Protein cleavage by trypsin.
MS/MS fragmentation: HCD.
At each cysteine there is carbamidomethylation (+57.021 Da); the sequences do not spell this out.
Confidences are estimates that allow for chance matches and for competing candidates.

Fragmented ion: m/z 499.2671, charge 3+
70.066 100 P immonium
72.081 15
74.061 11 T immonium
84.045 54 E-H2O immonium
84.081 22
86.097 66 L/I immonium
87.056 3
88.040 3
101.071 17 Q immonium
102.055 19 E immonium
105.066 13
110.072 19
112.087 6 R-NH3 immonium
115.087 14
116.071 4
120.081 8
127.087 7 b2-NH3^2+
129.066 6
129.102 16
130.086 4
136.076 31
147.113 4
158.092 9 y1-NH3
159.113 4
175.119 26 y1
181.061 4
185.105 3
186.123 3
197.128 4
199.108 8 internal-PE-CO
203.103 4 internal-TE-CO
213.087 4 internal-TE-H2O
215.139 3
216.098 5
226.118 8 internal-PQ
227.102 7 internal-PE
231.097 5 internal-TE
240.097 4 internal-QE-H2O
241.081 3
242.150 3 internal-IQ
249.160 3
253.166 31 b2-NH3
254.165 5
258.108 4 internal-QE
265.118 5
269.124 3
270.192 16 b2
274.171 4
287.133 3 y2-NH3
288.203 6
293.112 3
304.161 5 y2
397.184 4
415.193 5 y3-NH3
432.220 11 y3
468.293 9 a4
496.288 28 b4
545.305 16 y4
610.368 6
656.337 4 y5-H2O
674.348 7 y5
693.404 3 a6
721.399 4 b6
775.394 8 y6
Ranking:
* IRPEPQTEIQER | confident
Share of listed intensity explained: 69%
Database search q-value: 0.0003
Measured neutral mass: 1494.779 Da
Stretches of unproven order: I1-R2, P3-E4, P5-Q6